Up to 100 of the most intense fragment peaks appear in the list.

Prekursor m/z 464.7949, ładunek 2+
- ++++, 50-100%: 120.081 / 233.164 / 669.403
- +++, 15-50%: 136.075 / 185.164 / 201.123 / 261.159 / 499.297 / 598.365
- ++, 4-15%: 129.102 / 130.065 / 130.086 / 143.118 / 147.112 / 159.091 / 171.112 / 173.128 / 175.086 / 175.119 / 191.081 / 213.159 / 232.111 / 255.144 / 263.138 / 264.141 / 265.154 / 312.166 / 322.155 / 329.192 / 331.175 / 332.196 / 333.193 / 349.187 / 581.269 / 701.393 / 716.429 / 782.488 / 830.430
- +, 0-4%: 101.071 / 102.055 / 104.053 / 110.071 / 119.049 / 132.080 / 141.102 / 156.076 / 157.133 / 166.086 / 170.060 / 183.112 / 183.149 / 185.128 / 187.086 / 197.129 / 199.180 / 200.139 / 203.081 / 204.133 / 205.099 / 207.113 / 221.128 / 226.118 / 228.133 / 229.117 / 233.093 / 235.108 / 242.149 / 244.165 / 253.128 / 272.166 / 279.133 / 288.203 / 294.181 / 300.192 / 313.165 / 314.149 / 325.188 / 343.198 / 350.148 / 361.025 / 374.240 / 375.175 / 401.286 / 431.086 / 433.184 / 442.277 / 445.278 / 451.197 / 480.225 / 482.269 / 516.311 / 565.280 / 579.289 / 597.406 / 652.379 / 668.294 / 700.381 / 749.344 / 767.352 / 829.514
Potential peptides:
1) VISLAALNK	99%
Modified residues: none
Chemical formula: C42H77N11O12
Theoretical neutral mass: 927.5753 Da
Precursor mass error: -0.1 ppm
Share of listed intensity explained: 14%
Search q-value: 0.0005
Fragment assignments:
129.102  y1-H2O
130.086  y1-NH3
147.112  y1
185.164  a2
213.159  b2
261.159  y2
300.192  b3
374.240  y3
445.278  y4
516.311  y5
716.429  y7
782.488  b8
829.514  y8
Further peaks fit a co-eluting peptide: FIAVGLGPR/2 at m/z 465.28, with y1 175.119, y3 329.192, b3 332.196, y4 442.277, y5 499.297, y6 598.365, y7 669.403

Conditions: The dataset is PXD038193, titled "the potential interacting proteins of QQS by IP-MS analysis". The sample was sourced from Arabidopsis thaliana. Recorded for this sample: material: anthers; time: flower stage 12-15; genotype: QQS overexpression (35S:QQS-Flag); extract: anti-FLAG immunoprecipitation. Cleavage enzyme: trypsin. Tandem mass spectra were obtained on LTQ by means of HCD fragmentation.